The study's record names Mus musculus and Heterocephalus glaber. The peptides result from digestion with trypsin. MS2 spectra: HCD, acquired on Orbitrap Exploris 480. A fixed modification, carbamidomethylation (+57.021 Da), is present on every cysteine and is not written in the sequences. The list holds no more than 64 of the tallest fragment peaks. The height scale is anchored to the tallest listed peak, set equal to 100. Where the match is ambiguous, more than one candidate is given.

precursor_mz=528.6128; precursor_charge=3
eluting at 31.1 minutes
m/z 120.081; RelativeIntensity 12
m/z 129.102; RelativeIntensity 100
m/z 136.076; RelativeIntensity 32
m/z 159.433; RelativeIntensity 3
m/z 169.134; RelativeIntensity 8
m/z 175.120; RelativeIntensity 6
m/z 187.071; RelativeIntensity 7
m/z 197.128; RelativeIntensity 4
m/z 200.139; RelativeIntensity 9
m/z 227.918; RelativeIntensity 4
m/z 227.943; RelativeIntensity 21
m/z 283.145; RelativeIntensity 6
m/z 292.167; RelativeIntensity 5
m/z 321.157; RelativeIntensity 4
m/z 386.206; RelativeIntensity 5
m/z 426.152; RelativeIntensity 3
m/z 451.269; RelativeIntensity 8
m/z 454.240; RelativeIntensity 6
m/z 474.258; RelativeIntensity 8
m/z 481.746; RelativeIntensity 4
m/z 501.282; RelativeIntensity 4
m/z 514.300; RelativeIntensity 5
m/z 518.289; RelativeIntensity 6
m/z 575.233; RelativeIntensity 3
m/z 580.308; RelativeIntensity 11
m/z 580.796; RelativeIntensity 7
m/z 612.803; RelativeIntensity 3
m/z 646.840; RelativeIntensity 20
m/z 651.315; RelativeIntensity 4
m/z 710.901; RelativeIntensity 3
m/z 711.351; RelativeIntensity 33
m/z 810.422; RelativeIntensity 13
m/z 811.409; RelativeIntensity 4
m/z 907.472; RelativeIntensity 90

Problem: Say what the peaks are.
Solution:
imm(Y) 136.076
int(PV-CO) 169.134
y1 175.120
int(DA) 187.071
int(PV) 197.128
int(AK) 200.139
b2 292.167
y2-NH3 321.157
int(KDAA) 386.206
y3 451.269
y7++ 454.240
y12+++ 474.258
y8++ 518.289
y4 580.308
y11++ 646.840
y5 711.351
y6 810.422
y7 907.472

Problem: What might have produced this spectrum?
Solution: YKDAAKPVMELYR (prob. 0.99)